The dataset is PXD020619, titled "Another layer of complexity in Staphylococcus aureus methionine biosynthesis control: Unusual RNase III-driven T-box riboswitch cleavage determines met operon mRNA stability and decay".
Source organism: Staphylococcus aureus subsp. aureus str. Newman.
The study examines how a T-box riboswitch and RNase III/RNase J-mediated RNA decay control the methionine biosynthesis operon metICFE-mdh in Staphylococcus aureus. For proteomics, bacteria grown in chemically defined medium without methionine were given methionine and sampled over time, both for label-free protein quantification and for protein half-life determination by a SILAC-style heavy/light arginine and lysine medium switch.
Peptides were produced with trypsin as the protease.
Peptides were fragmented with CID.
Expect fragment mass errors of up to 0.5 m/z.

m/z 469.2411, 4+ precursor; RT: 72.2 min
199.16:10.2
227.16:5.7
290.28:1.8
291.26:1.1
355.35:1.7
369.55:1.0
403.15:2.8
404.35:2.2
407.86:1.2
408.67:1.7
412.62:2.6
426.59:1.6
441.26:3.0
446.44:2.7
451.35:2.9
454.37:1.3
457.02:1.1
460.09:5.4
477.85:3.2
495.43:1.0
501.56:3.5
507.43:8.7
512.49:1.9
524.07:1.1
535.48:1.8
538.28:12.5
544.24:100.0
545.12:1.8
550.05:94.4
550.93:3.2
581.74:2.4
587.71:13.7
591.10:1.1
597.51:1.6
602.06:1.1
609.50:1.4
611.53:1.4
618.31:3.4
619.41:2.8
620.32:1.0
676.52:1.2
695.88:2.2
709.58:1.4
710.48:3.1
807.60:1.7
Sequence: LIQELAHDFPTGTHER[+10.0083]
Certainty: firm, 99%
Modified residues: a heavy SILAC label on R16
Monoisotopic mass: 1872.9358 Da
Precursor mass error: -0.3 ppm
Backbone bonds with an ion: 7 of 15
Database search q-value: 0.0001
Observed mass: 1872.935 Da
Peak identities:
199.16:10.2 = a2
227.16:5.7 = b2
290.28:1.8 = n/a
291.26:1.1 = n/a
355.35:1.7 = n/a
369.55:1.0 = n/a
403.15:2.8 = n/a
404.35:2.2 = n/a
407.86:1.2 = n/a
408.67:1.7 = n/a
412.62:2.6 = n/a
426.59:1.6 = n/a
441.26:3.0 = n/a
446.44:2.7 = n/a
451.35:2.9 = y3
454.37:1.3 = n/a
457.02:1.1 = n/a
460.09:5.4 = n/a
477.85:3.2 = y8(2+)
495.43:1.0 = n/a
501.56:3.5 = n/a
507.43:8.7 = y13(3+)
512.49:1.9 = n/a
524.07:1.1 = n/a
535.48:1.8 = n/a
538.28:12.5 = n/a
544.24:100.0 = y14-H2O(3+)
545.12:1.8 = n/a
550.05:94.4 = y14(3+)
550.93:3.2 = n/a
581.74:2.4 = n/a
587.71:13.7 = y15(3+)
591.10:1.1 = n/a
597.51:1.6 = n/a
602.06:1.1 = n/a
609.50:1.4 = n/a
611.53:1.4 = n/a
618.31:3.4 = n/a
619.41:2.8 = n/a
620.32:1.0 = n/a
676.52:1.2 = n/a
695.88:2.2 = y12(2+)
709.58:1.4 = n/a
710.48:3.1 = y6
807.60:1.7 = n/a